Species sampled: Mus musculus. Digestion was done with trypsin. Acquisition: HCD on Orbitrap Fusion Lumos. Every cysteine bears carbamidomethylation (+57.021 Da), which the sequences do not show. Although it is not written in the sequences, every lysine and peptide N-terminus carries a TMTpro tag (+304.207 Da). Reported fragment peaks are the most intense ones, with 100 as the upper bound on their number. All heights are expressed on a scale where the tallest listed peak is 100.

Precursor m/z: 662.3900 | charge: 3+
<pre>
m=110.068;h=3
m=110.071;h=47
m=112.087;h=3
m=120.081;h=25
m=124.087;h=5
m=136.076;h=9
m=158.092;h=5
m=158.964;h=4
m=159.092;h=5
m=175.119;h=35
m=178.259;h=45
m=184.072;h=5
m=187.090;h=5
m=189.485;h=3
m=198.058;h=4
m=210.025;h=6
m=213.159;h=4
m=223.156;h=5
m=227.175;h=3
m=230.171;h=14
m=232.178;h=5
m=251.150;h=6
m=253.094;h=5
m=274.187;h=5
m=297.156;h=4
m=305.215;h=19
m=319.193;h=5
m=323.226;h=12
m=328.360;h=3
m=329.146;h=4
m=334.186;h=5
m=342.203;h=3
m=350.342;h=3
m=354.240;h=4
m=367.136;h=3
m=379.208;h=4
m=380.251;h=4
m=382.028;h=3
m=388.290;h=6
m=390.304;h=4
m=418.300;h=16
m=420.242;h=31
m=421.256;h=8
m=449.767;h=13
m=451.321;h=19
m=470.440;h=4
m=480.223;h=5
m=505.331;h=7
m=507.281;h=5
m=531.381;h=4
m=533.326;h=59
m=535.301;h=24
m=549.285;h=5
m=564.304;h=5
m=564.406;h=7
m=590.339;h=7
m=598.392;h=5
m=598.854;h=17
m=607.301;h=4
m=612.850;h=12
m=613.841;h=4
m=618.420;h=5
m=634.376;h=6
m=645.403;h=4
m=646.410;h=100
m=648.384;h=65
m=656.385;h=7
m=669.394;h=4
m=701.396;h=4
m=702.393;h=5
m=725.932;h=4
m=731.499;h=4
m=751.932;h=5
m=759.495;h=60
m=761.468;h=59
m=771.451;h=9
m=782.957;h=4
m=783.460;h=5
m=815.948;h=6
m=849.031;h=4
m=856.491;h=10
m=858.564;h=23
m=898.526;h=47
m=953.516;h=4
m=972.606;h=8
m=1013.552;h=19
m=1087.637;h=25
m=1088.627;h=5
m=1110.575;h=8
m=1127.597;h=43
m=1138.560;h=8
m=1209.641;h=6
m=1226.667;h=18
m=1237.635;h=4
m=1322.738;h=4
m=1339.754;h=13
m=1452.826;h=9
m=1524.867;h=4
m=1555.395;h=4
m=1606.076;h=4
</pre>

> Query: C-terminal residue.
R = arginine.

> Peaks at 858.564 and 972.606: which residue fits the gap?
gap=114.042; residue=asparagine (N); residue mass=114.043

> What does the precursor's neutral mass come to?
First m/z − 1.00728, then × 3: 1984.148 Da.

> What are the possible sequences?
DILLVNDHLLNFVR (99%)

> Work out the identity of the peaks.
y1 (175.119); y2 (274.187); y3 (421.256); y4 (535.301); y5 (648.384); y6 (761.468); y7 (898.526); y7 2+ (449.767); y8 (1013.552); y8 2+ (507.281); y9 (1127.597); y9 2+ (564.304); y10 (1226.667); y10 2+ (613.841); y11 (1339.754); y12 (1452.826); y13 2+ (783.460); b1 (420.242); b2 (533.326); b3 (646.410); b4 (759.495); b5 (858.564); b6 (972.606); b7 (1087.637); b8 2+ (612.850); b9 2+ (669.394); b10 2+ (725.932); b11 2+ (782.957); b12 2+ (856.491); y1-NH3 (158.092); y9-NH3 (1110.575); y10-NH3 (1209.641); a2 (505.331); a3 (618.420); a4 (731.499); prec-H2O 3+ (656.385); int LV (213.159); int HL-CO (223.156); int IL (227.175); int HL (251.150); int DH (253.094); int VND (329.146); int NDH (367.136); int NDHL (480.223); imm(H) (110.071); imm(R-NH3) (112.087); imm(F) (120.081); intact tag (305.215)

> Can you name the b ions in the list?
b1, b2, b3, b4, b5, b6, b7, b8, b9, b10, b11 and b12.

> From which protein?
Sister chromatid cohesion protein PDS5 homolog B (Pds5b, Q4VA53), residues 381 to 394.